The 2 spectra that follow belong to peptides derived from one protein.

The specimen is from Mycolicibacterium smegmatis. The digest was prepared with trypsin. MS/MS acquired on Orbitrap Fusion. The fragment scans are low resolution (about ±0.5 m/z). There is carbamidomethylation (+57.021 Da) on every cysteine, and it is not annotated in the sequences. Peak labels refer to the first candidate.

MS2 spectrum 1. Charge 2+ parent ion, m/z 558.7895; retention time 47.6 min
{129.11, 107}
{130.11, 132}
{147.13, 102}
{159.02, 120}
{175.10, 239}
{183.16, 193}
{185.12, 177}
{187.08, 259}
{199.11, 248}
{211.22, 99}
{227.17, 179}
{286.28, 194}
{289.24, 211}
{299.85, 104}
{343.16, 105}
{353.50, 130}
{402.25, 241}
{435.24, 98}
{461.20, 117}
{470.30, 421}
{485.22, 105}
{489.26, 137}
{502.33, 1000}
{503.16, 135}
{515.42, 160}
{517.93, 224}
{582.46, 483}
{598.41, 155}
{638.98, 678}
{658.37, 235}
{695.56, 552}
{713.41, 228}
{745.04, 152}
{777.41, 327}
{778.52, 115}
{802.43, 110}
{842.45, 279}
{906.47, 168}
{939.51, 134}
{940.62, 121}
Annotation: 175.10 = y1 +R, 289.24 = y3 +GG, 402.25 = y4 +L, 515.42 = y5 +I, 777.41 = y7 +DM[+15.9949], 906.47 = y8 +E, 502.33 = y9^2 +P, 211.22 = b2 +LP, 183.16 = a2, 778.52 = y7 iso1
Suggested sequence: LPEDM[+15.9949]ILGGR, probability 99%

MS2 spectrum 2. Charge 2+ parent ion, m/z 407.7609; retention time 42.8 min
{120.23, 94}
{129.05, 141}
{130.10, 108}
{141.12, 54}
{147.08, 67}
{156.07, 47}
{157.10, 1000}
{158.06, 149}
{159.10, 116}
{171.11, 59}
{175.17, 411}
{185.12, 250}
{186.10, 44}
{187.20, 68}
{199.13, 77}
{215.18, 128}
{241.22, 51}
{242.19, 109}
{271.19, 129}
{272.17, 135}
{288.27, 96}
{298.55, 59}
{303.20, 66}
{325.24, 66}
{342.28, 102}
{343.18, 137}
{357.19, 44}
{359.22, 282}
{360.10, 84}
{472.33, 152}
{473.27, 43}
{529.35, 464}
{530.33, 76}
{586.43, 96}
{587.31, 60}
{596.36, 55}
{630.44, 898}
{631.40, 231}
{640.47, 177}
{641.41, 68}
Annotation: 175.17 = y1 +R, 288.27 = y2 +I, 359.22 = y3 +A, 472.33 = y4 +L, 529.35 = y5 +G, 630.44 = y6 +T, 185.12 = b2 +AL, 343.18 = b4 +TG, 640.47 = b7 +LAI, 271.19 = y2-NH3, 342.28 = y3-NH3, 325.24 = b4-H2O, 157.10 = a2, 360.10 = y3 iso1, 473.27 = y4 iso1, 530.33 = y5 iso1, 631.40 = y6 iso1, 641.41 = b7 iso1
Suggested sequence: ALTGLAIR, probability 99%

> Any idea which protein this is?
Acyl-CoA dehydrogenase (MSMEG_0531, A0QPV4).

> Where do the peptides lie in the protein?
LPEDMILGGR (224-233), ALTGLAIR (396-403).

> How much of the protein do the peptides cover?
18 of 403 residues covered (4%).